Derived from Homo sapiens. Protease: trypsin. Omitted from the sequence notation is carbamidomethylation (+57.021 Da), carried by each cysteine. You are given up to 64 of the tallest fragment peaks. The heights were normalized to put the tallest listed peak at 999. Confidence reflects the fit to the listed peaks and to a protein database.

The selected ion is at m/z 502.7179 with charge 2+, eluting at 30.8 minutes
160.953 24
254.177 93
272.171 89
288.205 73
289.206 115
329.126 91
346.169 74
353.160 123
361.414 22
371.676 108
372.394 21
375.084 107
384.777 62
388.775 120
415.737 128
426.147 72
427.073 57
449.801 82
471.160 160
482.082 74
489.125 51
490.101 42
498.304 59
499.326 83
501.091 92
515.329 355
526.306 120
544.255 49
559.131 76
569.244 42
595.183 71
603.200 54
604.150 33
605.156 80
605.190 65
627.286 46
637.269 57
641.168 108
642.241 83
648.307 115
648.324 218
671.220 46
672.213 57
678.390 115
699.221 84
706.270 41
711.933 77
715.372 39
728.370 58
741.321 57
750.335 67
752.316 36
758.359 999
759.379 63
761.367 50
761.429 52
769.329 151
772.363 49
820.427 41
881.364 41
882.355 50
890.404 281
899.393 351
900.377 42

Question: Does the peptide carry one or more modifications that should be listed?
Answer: Yes - phosphorylation on Y3.

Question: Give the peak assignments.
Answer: 288.21 y2 +IR, 515.33 y4 +NI, 758.36 y5 +Y[+79.9663], 490.10 b3 +DMY[+79.9663], 604.15 b4 +N, 498.30 y4-NH3, 741.32 y5-NH3, 699.22 b5-H2O

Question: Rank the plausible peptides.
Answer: DMY[+79.9663]NIIR (confidence 95%)

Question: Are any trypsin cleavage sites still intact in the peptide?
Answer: None were missed.

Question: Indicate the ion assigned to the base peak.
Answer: The peak at m/z 758.359 is the ion y5, which here means the last 5 residues (YNIIR), charge 1+.

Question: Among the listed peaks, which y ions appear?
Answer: y2, y4 and y5.

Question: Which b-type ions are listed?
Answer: b3 and b4.